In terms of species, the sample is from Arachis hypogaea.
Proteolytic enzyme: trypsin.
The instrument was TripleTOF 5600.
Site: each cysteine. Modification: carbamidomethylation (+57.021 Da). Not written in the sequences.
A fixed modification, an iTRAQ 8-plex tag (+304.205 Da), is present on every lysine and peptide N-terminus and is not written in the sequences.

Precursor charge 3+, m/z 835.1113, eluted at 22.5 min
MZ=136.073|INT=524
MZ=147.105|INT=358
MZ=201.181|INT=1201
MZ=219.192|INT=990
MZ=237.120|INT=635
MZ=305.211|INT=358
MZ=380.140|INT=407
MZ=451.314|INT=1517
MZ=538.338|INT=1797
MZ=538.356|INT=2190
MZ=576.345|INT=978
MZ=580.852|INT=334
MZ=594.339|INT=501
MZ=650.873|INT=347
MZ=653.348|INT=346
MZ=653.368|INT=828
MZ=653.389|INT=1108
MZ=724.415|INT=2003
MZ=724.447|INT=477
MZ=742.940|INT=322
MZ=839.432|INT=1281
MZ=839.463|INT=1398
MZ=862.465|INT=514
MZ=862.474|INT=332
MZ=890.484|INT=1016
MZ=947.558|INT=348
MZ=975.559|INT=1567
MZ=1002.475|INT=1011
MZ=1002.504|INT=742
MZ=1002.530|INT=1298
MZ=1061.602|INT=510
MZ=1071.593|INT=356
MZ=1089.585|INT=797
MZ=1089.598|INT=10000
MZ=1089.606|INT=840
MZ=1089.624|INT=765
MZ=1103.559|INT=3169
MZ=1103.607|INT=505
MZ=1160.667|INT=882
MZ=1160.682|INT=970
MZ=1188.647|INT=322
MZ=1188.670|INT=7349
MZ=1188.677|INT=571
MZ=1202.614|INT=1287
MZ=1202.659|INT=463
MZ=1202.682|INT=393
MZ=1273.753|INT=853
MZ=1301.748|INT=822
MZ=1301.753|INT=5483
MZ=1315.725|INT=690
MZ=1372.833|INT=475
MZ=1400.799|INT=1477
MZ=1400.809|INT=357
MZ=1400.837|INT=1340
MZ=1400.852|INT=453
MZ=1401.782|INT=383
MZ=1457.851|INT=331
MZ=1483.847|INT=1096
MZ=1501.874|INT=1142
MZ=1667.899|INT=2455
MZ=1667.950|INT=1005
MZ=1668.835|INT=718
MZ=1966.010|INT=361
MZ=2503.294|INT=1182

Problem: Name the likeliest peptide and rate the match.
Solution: RN(+0.98)GQTLNVLVTYDAN(+0.98)SK 95%

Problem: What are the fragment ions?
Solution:
ion	m/z
immonium Y	136.073
intact tag	305.211
y1	451.314
y2	538.356
b2	576.345
y3	653.368
y4	724.415
y5	839.432
b5	862.465
b13++	890.484
a6	947.558
b6	975.559
y6	1002.504
a7	1061.602
b7-H2O	1071.593
b7	1089.598
y7	1103.559
a8	1160.667
b8	1188.670
y8	1202.614
a9	1273.753
b9	1301.748
y9	1315.725
b10	1400.809
b11-H2O	1483.847
b11	1501.874
b15	1966.010

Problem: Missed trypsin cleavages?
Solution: 1; cleavage was missed after R1.

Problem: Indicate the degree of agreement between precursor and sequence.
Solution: m/z calculated: 835.1253. Resulting error: -16.7 ppm.